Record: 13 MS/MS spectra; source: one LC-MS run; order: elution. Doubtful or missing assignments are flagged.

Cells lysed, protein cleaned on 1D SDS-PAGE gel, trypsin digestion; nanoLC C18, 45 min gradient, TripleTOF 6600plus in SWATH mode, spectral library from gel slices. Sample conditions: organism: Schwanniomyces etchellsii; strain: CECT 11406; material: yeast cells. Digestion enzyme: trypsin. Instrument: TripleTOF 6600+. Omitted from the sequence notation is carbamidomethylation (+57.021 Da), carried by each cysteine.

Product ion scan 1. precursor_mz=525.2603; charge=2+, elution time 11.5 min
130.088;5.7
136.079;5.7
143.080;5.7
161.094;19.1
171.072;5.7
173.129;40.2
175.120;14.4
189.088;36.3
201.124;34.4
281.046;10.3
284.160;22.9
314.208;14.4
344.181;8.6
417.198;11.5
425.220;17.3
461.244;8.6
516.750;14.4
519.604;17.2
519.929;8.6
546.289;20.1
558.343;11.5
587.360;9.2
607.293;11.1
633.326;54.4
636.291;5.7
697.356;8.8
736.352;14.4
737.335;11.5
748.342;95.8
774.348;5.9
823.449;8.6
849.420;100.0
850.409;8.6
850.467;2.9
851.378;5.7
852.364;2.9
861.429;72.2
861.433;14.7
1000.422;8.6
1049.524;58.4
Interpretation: STLDSEIER (confident, 99%)
Bond coverage: 5 of 8
Ion assignments:
130.088;5.7 none
136.079;5.7 none
143.080;5.7 none
161.094;19.1 a2
171.072;5.7 none
173.129;40.2 none
175.120;14.4 y1
189.088;36.3 b2
201.124;34.4 none
281.046;10.3 none
284.160;22.9 b3-H2O
314.208;14.4 none
344.181;8.6 none
417.198;11.5 b4
425.220;17.3 none
461.244;8.6 none
516.750;14.4 prec-NH3^2
519.604;17.2 none
519.929;8.6 none
546.289;20.1 y4
558.343;11.5 none
587.360;9.2 none
607.293;11.1 none
633.326;54.4 y5
636.291;5.7 none
697.356;8.8 none
736.352;14.4 none
737.335;11.5 none
748.342;95.8 y6
774.348;5.9 none
823.449;8.6 none
849.420;100.0 none
850.409;8.6 none
850.467;2.9 none
851.378;5.7 none
852.364;2.9 none
861.429;72.2 none
861.433;14.7 y7
1000.422;8.6 none
1049.524;58.4 none

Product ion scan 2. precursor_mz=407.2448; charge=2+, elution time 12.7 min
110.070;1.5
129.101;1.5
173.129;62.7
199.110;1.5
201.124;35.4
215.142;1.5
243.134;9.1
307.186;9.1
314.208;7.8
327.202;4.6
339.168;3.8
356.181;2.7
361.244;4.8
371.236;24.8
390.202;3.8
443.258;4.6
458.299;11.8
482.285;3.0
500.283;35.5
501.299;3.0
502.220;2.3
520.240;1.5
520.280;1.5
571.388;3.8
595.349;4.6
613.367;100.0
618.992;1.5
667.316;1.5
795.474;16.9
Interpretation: LSIGQPAK (tentative, 60%); SIIEPVR (doubtful, 5%)
The fragments do not clearly separate these candidates.
Ion assignments for the leading candidate:
110.070;1.5 none
129.101;1.5 y1-H2O
173.129;62.7 a2
199.110;1.5 none
201.124;35.4 b2
215.142;1.5 none
243.134;9.1 none
307.186;9.1 y6^2
314.208;7.8 b3
327.202;4.6 none
339.168;3.8 none
356.181;2.7 none
361.244;4.8 none
371.236;24.8 b4
390.202;3.8 none
443.258;4.6 y4
458.299;11.8 none
482.285;3.0 none
500.283;35.5 y5
501.299;3.0 none
502.220;2.3 none
520.240;1.5 none
520.280;1.5 none
571.388;3.8 none
595.349;4.6 none
613.367;100.0 y6
618.992;1.5 none
667.316;1.5 none
795.474;16.9 none

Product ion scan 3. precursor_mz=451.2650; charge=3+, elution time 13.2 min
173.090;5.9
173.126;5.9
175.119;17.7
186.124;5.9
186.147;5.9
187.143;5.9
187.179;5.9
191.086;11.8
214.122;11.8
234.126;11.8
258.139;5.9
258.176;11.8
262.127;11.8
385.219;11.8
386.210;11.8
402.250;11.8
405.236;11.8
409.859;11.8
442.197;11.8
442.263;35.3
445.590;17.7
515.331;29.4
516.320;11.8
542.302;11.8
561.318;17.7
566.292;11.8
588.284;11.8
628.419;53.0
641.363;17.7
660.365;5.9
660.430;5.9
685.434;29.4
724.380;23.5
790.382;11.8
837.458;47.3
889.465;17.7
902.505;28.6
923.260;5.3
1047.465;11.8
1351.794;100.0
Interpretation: SKHVNTGLLNLR (fairly confident, 90%)
Bond coverage: 5 of 11
Ion assignments:
173.090;5.9 none
173.126;5.9 none
175.119;17.7 y1
186.124;5.9 none
186.147;5.9 none
187.143;5.9 none
187.179;5.9 none
191.086;11.8 none
214.122;11.8 none
234.126;11.8 none
258.139;5.9 none
258.176;11.8 none
262.127;11.8 none
385.219;11.8 y3-NH3
386.210;11.8 none
402.250;11.8 y3
405.236;11.8 none
409.859;11.8 none
442.197;11.8 none
442.263;35.3 none
445.590;17.7 prec-NH3^3
515.331;29.4 y4
516.320;11.8 none
542.302;11.8 none
561.318;17.7 none
566.292;11.8 none
588.284;11.8 none
628.419;53.0 y5
641.363;17.7 none
660.365;5.9 none
660.430;5.9 none
685.434;29.4 y6
724.380;23.5 b7
790.382;11.8 none
837.458;47.3 b8
889.465;17.7 none
902.505;28.6 none
923.260;5.3 none
1047.465;11.8 none
1351.794;100.0 none

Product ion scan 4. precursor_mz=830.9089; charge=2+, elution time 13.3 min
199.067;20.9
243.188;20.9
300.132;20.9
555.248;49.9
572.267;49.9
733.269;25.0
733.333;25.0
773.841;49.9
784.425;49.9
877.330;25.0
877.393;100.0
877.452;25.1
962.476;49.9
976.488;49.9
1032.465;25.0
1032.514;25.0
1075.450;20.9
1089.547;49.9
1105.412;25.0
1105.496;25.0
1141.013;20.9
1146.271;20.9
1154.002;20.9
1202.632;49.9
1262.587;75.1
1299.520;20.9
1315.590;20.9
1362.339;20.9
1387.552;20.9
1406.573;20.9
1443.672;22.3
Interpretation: AGSENILVSGGDGGTGAAK (fairly confident, 90%)
Bond coverage: 7 of 18
Ion assignments:
199.067;20.9 none
243.188;20.9 none
300.132;20.9 none
555.248;49.9 b6-NH3
572.267;49.9 b6
733.269;25.0 none
733.333;25.0 y9
773.841;49.9 none
784.425;49.9 b8
877.330;25.0 none
877.393;100.0 y11
877.452;25.1 none
962.476;49.9 none
976.488;49.9 y12
1032.465;25.0 none
1032.514;25.0 none
1075.450;20.9 none
1089.547;49.9 y13
1105.412;25.0 none
1105.496;25.0 none
1141.013;20.9 none
1146.271;20.9 none
1154.002;20.9 none
1202.632;49.9 y14
1262.587;75.1 none
1299.520;20.9 none
1315.590;20.9 b15
1362.339;20.9 none
1387.552;20.9 none
1406.573;20.9 none
1443.672;22.3 b17

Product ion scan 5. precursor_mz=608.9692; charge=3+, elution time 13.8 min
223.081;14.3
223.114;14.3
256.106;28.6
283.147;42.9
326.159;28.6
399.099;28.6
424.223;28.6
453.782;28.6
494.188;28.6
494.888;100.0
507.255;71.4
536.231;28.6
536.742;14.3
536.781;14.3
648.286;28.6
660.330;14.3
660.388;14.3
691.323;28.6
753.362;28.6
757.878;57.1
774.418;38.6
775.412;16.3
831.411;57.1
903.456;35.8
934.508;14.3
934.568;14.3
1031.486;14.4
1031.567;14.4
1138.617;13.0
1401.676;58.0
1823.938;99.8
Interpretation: YFLSNQGNHGTGSLTTK (fairly confident, 90%)
Bond coverage: 4 of 16
Ion assignments:
223.081;14.3 none
223.114;14.3 none
256.106;28.6 none
283.147;42.9 a2
326.159;28.6 none
399.099;28.6 none
424.223;28.6 b3
453.782;28.6 none
494.188;28.6 none
494.888;100.0 none
507.255;71.4 none
536.231;28.6 none
536.742;14.3 none
536.781;14.3 y11^2
648.286;28.6 none
660.330;14.3 none
660.388;14.3 none
691.323;28.6 none
753.362;28.6 b6
757.878;57.1 y15^2
774.418;38.6 none
775.412;16.3 none
831.411;57.1 y16^2
903.456;35.8 none
934.508;14.3 none
934.568;14.3 none
1031.486;14.4 none
1031.567;14.4 none
1138.617;13.0 none
1401.676;58.0 y14
1823.938;99.8 none

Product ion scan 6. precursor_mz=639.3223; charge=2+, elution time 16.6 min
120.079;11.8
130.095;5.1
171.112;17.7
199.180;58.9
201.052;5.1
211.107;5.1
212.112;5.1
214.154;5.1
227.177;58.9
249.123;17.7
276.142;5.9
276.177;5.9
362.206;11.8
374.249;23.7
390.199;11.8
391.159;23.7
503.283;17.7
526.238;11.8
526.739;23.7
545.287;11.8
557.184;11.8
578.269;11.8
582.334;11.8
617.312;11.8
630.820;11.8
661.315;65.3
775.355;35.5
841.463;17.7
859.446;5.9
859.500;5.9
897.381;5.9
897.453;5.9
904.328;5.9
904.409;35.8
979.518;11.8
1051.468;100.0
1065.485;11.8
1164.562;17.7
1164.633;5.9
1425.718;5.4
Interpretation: ILFENPDSNTK (confident, 99%)
Bond coverage: 6 of 10
Ion assignments:
120.079;11.8 imm F
130.095;5.1 none
171.112;17.7 none
199.180;58.9 a2
201.052;5.1 none
211.107;5.1 none
212.112;5.1 none
214.154;5.1 none
227.177;58.9 b2
249.123;17.7 none
276.142;5.9 none
276.177;5.9 none
362.206;11.8 y3
374.249;23.7 b3
390.199;11.8 none
391.159;23.7 int FEN
503.283;17.7 b4
526.238;11.8 y9^2
526.739;23.7 none
545.287;11.8 none
557.184;11.8 none
578.269;11.8 none
582.334;11.8 none
617.312;11.8 none
630.820;11.8 prec-NH3^2
661.315;65.3 y6
775.355;35.5 y7
841.463;17.7 none
859.446;5.9 none
859.500;5.9 none
897.381;5.9 none
897.453;5.9 none
904.328;5.9 none
904.409;35.8 y8
979.518;11.8 none
1051.468;100.0 y9
1065.485;11.8 none
1164.562;17.7 y10
1164.633;5.9 none
1425.718;5.4 none

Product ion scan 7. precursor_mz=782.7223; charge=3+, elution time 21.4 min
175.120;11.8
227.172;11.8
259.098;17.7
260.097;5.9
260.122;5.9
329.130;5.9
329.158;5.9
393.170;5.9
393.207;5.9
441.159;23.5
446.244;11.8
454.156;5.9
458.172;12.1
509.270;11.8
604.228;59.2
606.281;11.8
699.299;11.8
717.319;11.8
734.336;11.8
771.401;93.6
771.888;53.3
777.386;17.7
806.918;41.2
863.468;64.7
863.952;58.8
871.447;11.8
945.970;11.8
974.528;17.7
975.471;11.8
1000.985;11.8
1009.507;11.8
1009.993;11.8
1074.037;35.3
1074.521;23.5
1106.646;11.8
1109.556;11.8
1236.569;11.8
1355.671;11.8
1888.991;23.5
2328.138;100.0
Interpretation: QAEEYLAPQAVGDCVLRPSSR (confident, 99%)
Bond coverage: 10 of 20
Ion assignments:
175.120;11.8 y1
227.172;11.8 none
259.098;17.7 none
260.097;5.9 none
260.122;5.9 none
329.130;5.9 none
329.158;5.9 none
393.170;5.9 none
393.207;5.9 none
441.159;23.5 b4-NH3
446.244;11.8 y4
454.156;5.9 none
458.172;12.1 none
509.270;11.8 none
604.228;59.2 b5-NH3
606.281;11.8 none
699.299;11.8 none
717.319;11.8 b6-NH3
734.336;11.8 b6
771.401;93.6 y14^2
771.888;53.3 none
777.386;17.7 none
806.918;41.2 y15^2
863.468;64.7 y16^2
863.952;58.8 none
871.447;11.8 none
945.970;11.8 none
974.528;17.7 y8
975.471;11.8 none
1000.985;11.8 none
1009.507;11.8 y18^2
1009.993;11.8 none
1074.037;35.3 y19^2
1074.521;23.5 none
1106.646;11.8 none
1109.556;11.8 y20^2
1236.569;11.8 none
1355.671;11.8 none
1888.991;23.5 y17
2328.138;100.0 none

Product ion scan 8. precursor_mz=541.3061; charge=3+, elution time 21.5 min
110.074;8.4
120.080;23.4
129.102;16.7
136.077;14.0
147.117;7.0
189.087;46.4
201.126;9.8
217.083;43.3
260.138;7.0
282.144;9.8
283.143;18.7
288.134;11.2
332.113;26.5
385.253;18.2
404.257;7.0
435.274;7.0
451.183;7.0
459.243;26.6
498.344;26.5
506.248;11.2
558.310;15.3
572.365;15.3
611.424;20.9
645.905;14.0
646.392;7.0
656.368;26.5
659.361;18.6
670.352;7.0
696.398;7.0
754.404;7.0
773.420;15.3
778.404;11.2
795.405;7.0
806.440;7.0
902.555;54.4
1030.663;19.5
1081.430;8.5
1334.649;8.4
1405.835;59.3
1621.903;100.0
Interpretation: SEDFIKPGHILPLR (confident, 99%)
Bond coverage: 8 of 13
Ion assignments:
110.074;8.4 none
120.080;23.4 imm F
129.102;16.7 none
136.077;14.0 none
147.117;7.0 none
189.087;46.4 a2
201.126;9.8 none
217.083;43.3 b2
260.138;7.0 none
282.144;9.8 none
283.143;18.7 none
288.134;11.2 none
332.113;26.5 b3
385.253;18.2 y3
404.257;7.0 none
435.274;7.0 none
451.183;7.0 none
459.243;26.6 none
498.344;26.5 y4
506.248;11.2 b9^2
558.310;15.3 none
572.365;15.3 y10^2
611.424;20.9 y5
645.905;14.0 y11^2
646.392;7.0 none
656.368;26.5 none
659.361;18.6 none
670.352;7.0 none
696.398;7.0 none
754.404;7.0 none
773.420;15.3 none
778.404;11.2 none
795.405;7.0 none
806.440;7.0 none
902.555;54.4 y8
1030.663;19.5 y9
1081.430;8.5 none
1334.649;8.4 none
1405.835;59.3 y12
1621.903;100.0 prec

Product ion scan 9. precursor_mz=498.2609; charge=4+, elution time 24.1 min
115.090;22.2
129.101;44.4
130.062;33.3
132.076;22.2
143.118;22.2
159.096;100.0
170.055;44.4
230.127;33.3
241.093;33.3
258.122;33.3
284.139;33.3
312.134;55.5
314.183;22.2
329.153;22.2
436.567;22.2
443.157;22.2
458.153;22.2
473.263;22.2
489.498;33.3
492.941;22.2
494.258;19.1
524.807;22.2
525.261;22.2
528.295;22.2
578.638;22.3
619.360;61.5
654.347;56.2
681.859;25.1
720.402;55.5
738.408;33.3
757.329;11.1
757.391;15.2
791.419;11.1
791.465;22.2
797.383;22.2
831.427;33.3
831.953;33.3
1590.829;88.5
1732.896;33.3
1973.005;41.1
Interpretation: WAAADIDAKWAATSWAKK (fairly confident, 90%)
Bond coverage: 7 of 17
Ion assignments:
115.090;22.2 none
129.101;44.4 y1-H2O
130.062;33.3 none
132.076;22.2 none
143.118;22.2 none
159.096;100.0 none
170.055;44.4 none
230.127;33.3 a2
241.093;33.3 none
258.122;33.3 b2
284.139;33.3 none
312.134;55.5 none
314.183;22.2 none
329.153;22.2 none
436.567;22.2 none
443.157;22.2 none
458.153;22.2 none
473.263;22.2 none
489.498;33.3 none
492.941;22.2 none
494.258;19.1 none
524.807;22.2 none
525.261;22.2 none
528.295;22.2 none
578.638;22.3 none
619.360;61.5 y5
654.347;56.2 none
681.859;25.1 y12^2
720.402;55.5 y6
738.408;33.3 y13^2
757.329;11.1 none
757.391;15.2 none
791.419;11.1 none
791.465;22.2 none
797.383;22.2 none
831.427;33.3 y15^2
831.953;33.3 none
1590.829;88.5 y14
1732.896;33.3 y16
1973.005;41.1 none

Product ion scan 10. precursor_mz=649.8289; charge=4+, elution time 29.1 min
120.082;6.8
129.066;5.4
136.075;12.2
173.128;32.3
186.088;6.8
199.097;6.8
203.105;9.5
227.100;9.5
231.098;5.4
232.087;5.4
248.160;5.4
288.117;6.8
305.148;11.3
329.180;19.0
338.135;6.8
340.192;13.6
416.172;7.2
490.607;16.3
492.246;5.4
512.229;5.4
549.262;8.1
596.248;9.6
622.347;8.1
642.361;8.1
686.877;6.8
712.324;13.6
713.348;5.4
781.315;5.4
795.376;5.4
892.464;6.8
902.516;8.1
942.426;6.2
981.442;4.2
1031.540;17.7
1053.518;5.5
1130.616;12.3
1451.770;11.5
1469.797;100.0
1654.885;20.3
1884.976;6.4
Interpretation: SLQYGYTEGQPELVEFLKEHTK (confident, 99%)
Bond coverage: 14 of 21
Ion assignments:
120.082;6.8 imm F
129.066;5.4 none
136.075;12.2 imm Y
173.128;32.3 a2
186.088;6.8 int GQ
199.097;6.8 none
203.105;9.5 none
227.100;9.5 int PE
231.098;5.4 int TE
232.087;5.4 none
248.160;5.4 y2
288.117;6.8 int TEG
305.148;11.3 none
329.180;19.0 b3
338.135;6.8 none
340.192;13.6 none
416.172;7.2 none
490.607;16.3 y12^3
492.246;5.4 b4
512.229;5.4 none
549.262;8.1 b5
596.248;9.6 none
622.347;8.1 y10^2
642.361;8.1 y5
686.877;6.8 y11^2
712.324;13.6 b6
713.348;5.4 none
781.315;5.4 none
795.376;5.4 b7-H2O
892.464;6.8 y15^2
902.516;8.1 y7
942.426;6.2 b8
981.442;4.2 b9-H2O
1031.540;17.7 y8
1053.518;5.5 none
1130.616;12.3 y9
1451.770;11.5 y12-H2O
1469.797;100.0 y12
1654.885;20.3 y14
1884.976;6.4 y16

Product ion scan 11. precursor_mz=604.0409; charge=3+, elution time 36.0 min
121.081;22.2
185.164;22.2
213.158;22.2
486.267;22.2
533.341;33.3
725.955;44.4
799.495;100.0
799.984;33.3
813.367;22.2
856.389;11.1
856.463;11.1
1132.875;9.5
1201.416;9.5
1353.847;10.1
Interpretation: LVFPVIDELSLKVPIK (tentative, 60%)
Ion assignments:
121.081;22.2 none
185.164;22.2 a2
213.158;22.2 b2
486.267;22.2 none
533.341;33.3 none
725.955;44.4 y13^2
799.495;100.0 y14^2
799.984;33.3 none
813.367;22.2 none
856.389;11.1 none
856.463;11.1 none
1132.875;9.5 none
1201.416;9.5 none
1353.847;10.1 y12

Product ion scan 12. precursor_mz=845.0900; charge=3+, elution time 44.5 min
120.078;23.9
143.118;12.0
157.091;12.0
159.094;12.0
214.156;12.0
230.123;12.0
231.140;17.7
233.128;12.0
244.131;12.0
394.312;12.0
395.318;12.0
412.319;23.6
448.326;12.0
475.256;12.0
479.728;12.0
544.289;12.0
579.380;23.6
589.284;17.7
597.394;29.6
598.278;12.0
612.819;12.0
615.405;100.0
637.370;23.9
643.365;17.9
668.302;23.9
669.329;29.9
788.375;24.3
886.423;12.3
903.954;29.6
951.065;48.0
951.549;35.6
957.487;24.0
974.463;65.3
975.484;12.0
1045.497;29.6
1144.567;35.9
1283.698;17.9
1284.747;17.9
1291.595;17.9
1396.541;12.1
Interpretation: VGGQGDTLTGAIATFVAWAQNYHR (fairly confident, 90%)
Bond coverage: 6 of 23
Ion assignments:
120.078;23.9 imm F
143.118;12.0 none
157.091;12.0 none
159.094;12.0 imm W
214.156;12.0 none
230.123;12.0 none
231.140;17.7 none
233.128;12.0 none
244.131;12.0 none
394.312;12.0 none
395.318;12.0 none
412.319;23.6 none
448.326;12.0 none
475.256;12.0 none
479.728;12.0 none
544.289;12.0 none
579.380;23.6 none
589.284;17.7 y4
597.394;29.6 none
598.278;12.0 none
612.819;12.0 none
615.405;100.0 none
637.370;23.9 none
643.365;17.9 none
668.302;23.9 none
669.329;29.9 none
788.375;24.3 y6
886.423;12.3 b10
903.954;29.6 none
951.065;48.0 none
951.549;35.6 none
957.487;24.0 none
974.463;65.3 y7
975.484;12.0 none
1045.497;29.6 y8
1144.567;35.9 y9
1283.698;17.9 none
1284.747;17.9 none
1291.595;17.9 none
1396.541;12.1 none

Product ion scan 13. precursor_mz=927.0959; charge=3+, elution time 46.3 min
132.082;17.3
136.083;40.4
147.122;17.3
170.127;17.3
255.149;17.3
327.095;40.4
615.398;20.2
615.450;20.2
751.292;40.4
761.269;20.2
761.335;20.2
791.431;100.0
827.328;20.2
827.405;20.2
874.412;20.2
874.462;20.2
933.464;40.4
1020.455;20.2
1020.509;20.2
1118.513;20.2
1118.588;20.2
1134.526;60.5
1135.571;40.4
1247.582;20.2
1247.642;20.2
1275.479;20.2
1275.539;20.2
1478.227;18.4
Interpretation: DAYCQFLYDVWAINGGDPGIFMAR (fairly confident, 90%)
Bond coverage: 6 of 23
Ion assignments:
132.082;17.3 none
136.083;40.4 none
147.122;17.3 none
170.127;17.3 none
255.149;17.3 none
327.095;40.4 none
615.398;20.2 none
615.450;20.2 none
751.292;40.4 none
761.269;20.2 none
761.335;20.2 none
791.431;100.0 y7
827.328;20.2 none
827.405;20.2 none
874.412;20.2 none
874.462;20.2 none
933.464;40.4 none
1020.455;20.2 none
1020.509;20.2 y10
1118.513;20.2 none
1118.588;20.2 none
1134.526;60.5 y11
1135.571;40.4 y20^2
1247.582;20.2 none
1247.642;20.2 y12
1275.479;20.2 none
1275.539;20.2 b10
1478.227;18.4 none